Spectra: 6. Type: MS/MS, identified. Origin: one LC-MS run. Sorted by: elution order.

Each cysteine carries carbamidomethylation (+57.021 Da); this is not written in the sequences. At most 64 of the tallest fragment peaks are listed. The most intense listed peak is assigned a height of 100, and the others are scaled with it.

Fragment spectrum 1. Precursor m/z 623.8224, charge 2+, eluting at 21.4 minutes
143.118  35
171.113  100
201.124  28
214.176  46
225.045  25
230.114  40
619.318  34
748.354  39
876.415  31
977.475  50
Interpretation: VAVTQESTGGAAR (90%)
Molecular formula: C50H87N17O20
Precursor error: -0.9 ppm
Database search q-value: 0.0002
Assignments: 171.113 b2; 977.475 y10; 230.114 internal-TQ; 748.354 y8; 143.118 a2; 619.318 y7; 876.415 y9; 201.124 internal-VT

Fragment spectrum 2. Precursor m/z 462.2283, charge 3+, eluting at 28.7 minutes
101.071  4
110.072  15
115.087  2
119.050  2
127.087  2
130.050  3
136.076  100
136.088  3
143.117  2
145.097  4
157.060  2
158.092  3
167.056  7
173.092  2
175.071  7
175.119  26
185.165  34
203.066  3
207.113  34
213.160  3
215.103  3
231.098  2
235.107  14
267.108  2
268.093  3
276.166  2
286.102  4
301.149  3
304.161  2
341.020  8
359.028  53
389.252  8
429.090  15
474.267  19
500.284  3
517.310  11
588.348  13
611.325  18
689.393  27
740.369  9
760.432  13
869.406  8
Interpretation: IVDSTEEHGLER (99%)
Molecular formula: C57H93N17O23
Precursor error: +0.0 ppm
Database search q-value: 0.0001
Assignments: 185.165 a2; 175.119 y1; 474.267 y4; 611.325 y5; 110.072 imm(H); 740.369 y6; 869.406 y7; 213.160 b2; 158.092 y1-NH3; 304.161 y2
Likely interfering peptide: YATAQITR (2+), giving 235.107 b2; 276.166 y2; 389.252 y3; 517.310 y4; 588.348 y5; 689.393 y6; 760.432 y7

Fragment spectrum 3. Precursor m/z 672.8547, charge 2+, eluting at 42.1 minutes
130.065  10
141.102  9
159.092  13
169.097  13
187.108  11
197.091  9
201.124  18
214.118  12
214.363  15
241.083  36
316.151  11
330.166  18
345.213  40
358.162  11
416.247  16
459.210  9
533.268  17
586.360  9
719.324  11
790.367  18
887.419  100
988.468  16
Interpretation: VNTEVTDVAAPTK (90%)
Molecular formula: C57H97N15O22
Precursor error: +1.2 ppm
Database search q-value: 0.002
Assignments: 345.213 y3; 330.166 internal-TEV; 416.247 y4; 214.118 b2; 316.151 internal-VTD; 197.091 b2-NH3; 586.360 y6

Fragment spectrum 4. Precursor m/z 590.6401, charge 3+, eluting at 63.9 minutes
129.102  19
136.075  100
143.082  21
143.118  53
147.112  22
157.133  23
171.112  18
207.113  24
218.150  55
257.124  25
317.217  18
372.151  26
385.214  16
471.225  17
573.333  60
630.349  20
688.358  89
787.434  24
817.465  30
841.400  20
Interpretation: LAEAQDAAAAAVDGGAAVAK (90%)
Molecular formula: C74H124N22O28
Precursor error: +1.7 ppm
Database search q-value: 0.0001
Assignments: 688.358 y8; 573.333 y7; 218.150 y2; 143.118 internal-AV-CO; 257.124 internal-GGAA; 787.434 y9; 157.133 a2; 147.112 y1; 143.082 internal-AA; 841.400 b9; 129.102 y1-H2O; 317.217 y3; 171.112 internal-AV

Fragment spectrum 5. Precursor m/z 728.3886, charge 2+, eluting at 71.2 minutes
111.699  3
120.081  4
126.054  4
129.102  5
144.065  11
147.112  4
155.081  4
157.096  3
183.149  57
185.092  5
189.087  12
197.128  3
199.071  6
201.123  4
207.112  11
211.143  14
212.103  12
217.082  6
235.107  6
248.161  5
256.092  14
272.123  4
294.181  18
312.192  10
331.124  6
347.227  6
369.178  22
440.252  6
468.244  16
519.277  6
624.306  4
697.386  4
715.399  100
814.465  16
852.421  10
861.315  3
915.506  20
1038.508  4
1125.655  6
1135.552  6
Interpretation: DTGGPITVPVGDVTK (99%)
Molecular formula: C63H106N16O23
Precursor error: +0.7 ppm
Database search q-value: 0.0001
Assignments: 715.399 y7; 183.149 internal-PI-CO; 369.178 internal-PVGD; 915.506 y9; 294.181 internal-PIT-H2O; 814.465 y8; 468.244 internal-PVGDV; 256.092 b3-H2O; 211.143 internal-PI; 212.103 internal-GGP; 189.087 a2; 312.192 internal-PIT; 199.071 b2-H2O; 519.277 y5; 331.124 b4; 217.082 b2; 347.227 y3; 1125.655 y11; 248.161 y2; 129.102 y1-H2O; 155.081 internal-GP; 697.386 y7-H2O; 624.306 b7-H2O; 272.123 internal-VGD; 201.123 internal-TV; 147.112 y1; 157.096 internal-VG; 197.128 internal-VP

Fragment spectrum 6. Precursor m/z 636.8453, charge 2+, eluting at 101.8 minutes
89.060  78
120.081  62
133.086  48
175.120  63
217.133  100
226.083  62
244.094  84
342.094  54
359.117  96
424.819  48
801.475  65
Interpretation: NEDLSLAELLR (90%)
Molecular formula: C54H93N15O20
Precursor error: +3.1 ppm
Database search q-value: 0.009
Assignments: 359.117 b3; 244.094 b2; 801.475 y7; 175.120 y1; 226.083 b2-H2O; 342.094 b3-NH3

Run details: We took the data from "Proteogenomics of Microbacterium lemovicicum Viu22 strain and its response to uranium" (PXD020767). Sample origin: Microbacterium sp. LEw-1055. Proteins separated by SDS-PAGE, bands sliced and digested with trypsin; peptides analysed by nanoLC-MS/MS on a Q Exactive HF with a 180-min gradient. Recorded for this sample: strain: Viu22. Proteolysis was carried out with trypsin. Run on Q Exactive HF.